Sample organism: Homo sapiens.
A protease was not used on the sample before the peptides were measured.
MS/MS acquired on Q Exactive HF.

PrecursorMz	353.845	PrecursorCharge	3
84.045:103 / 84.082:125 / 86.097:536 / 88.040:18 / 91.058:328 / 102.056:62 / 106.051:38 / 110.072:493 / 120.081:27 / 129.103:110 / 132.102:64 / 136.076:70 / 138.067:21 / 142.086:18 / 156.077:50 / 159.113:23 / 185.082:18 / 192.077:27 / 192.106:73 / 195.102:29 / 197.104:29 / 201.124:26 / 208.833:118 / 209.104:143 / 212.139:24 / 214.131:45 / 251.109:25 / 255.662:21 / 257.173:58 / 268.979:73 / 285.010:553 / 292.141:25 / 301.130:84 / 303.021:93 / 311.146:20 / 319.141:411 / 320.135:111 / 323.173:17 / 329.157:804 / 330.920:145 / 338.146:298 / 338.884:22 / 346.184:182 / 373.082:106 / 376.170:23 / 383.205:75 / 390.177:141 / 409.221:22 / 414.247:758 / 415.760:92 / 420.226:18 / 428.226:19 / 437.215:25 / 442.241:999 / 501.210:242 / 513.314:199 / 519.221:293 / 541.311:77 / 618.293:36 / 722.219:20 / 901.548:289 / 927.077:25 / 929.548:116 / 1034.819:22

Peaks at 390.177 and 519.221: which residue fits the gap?
A residue mass of 129.043, that of glutamate (E), matches the observed gap of 129.044.

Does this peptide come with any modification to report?
No.

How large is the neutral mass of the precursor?
1058.513 Da, i.e. (m/z − 1.00728) × 3.

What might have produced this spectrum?
GRDIVEAHY, very high, 99%

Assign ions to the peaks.
319.141: y2, 390.177: y3, 519.221: y4, 618.293: y5, 214.131: b2, 329.157: b3, 442.241: b4, 541.311: b5, 301.130: y2-H2O, 501.210: y4-H2O, 251.109: y4-H2O 2+, 197.104: b2-NH3, 311.146: b3-H2O, 156.077: b3-H2O 2+, 414.247: a4, 513.314: a5, 209.104: internal-AH, 320.135: internal-EAH-H2O, 338.146: internal-EAH, 437.215: internal-VEAH, 84.045: immonium E-H2O, 86.097: immonium L/I, 88.040: immonium D, 102.056: immonium E, 110.072: immonium H, 136.076: immonium Y

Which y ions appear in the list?
y2, y3, y4 and y5.